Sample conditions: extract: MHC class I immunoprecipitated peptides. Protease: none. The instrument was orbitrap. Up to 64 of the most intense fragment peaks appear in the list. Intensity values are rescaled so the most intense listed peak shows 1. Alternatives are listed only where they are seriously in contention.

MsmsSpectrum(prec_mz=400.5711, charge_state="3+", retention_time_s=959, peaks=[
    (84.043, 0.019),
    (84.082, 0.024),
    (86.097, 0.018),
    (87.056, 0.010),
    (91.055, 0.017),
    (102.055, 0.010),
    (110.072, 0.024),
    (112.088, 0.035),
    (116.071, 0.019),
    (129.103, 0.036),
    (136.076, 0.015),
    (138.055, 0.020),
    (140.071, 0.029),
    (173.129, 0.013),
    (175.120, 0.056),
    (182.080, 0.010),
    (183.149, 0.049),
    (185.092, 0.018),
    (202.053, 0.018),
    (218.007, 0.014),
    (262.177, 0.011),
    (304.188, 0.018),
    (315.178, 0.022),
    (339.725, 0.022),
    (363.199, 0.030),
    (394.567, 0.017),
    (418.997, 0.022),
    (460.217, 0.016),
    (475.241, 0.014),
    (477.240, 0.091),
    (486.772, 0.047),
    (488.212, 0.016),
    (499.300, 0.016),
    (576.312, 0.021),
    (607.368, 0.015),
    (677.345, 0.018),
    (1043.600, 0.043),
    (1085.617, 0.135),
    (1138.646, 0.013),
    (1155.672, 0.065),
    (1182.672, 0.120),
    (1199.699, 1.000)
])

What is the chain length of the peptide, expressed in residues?
Its length is 10 residues.

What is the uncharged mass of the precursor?
Evaluating 3 × (m/z − 1.00728) gives 1198.691 Da.

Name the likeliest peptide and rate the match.
PIRRTVNSTR
Assignment confidence: secure, 99%

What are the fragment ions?
1199.699 is precursor; 1085.617 is y(9)-NH3; 477.240 is y(4); 175.120 is y(1); 183.149 is a(2); 486.772 is y(8)-NH3^2; 112.088 is immonium R-NH3; 363.199 is y(3); 576.312 is y(5); 86.097 is immonium L/I; 304.188 is b(5)-NH3^2; 394.567 is precursor-H2O^3; 460.217 is y(4)-NH3; 607.368 is b(5)-NH3; 262.177 is b(4)^2; 87.056 is immonium N

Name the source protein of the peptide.
Heterochromatin protein 1-binding protein 3 (HP1BP3, Q5SSJ5), residues 40 to 49.

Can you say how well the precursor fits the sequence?
Compared with the calculated m/z (400.5704), the error amounts to +1.7 ppm.

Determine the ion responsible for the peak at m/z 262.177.
m/z 262.177 is labelled b(4)^2, which refers to the first 4 residues (PIRR), charge 2+.